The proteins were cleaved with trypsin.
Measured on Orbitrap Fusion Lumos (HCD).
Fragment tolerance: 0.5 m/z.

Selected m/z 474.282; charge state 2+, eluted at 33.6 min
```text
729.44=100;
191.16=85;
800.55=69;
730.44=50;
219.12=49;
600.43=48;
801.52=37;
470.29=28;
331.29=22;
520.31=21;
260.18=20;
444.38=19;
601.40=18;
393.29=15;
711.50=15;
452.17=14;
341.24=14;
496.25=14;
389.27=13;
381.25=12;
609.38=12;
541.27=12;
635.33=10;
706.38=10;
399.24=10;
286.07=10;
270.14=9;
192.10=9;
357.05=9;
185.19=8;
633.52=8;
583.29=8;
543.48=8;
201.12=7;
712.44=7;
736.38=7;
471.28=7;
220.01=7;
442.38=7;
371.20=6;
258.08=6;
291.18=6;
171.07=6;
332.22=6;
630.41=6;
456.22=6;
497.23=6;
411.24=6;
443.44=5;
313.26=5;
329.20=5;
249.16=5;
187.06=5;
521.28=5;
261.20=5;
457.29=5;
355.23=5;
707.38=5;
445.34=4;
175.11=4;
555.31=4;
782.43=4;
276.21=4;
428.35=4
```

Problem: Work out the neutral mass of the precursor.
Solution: Evaluating 2 × (m/z − 1.00728) gives 946.549 Da.

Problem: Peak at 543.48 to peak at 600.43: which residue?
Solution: Subtraction gives 56.95, which matches the residue mass of glycine (G) (57.02).

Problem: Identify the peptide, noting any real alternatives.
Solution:
1. FAEGVLAIK (confident)

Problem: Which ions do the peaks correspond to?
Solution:
191.16	a_2
201.12	b_2-H2O
219.12	b_2
260.18	y_2
313.26	y_3-H2O
331.29	y_3
444.38	y_4
445.34	y_4 M+1
543.48	y_5
600.43	y_6
601.40	y_6 M+1
711.50	y_7-H2O
729.44	y_7
730.44	y_7 M+1
782.43	y_8-H2O
800.55	y_8

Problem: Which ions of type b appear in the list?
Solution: b2.

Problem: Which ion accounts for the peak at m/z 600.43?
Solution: m/z: 600.43 | Ion: y_6 | Description: the last 6 residues (GVLAIK), charge 1+

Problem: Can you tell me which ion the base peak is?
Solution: m/z 729.44 is labelled y_7, which refers to the last 7 residues (EGVLAIK), charge 1+.